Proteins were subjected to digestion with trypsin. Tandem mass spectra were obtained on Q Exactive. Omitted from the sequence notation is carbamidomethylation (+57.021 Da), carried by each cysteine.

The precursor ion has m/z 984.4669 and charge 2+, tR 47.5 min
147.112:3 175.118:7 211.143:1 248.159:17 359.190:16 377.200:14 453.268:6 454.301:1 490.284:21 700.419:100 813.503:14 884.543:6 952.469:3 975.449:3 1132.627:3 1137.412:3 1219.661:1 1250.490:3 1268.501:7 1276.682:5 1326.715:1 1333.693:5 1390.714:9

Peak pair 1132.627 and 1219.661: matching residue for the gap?
The interval measures 87.034 and matches serine (S), residue mass 87.032.

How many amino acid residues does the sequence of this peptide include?
Peptide length = 19 residues.

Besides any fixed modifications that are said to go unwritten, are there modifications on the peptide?
Yes, report oxidation on M5 and oxidation on M10.

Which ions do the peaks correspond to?
mz,ion
147.112,y1
248.159,y2
377.200,y3
490.284,y4
700.419,y6
813.503,y7
884.543,y8
1132.627,y10
1219.661,y11
1276.682,y12
1333.693,y13
1390.714,y14
1268.501,b13
359.190,y3-H2O
1326.715,y14-CH4SO
1137.412,b12-H2O
1250.490,b13-H2O
952.469,p-CH4SO++
975.449,p-H2O++
211.143,int(LP)
453.268,int(PIIE)

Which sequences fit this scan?
LSDDM(ox)GGGSM(ox)TALPIIETK (confidence 99%)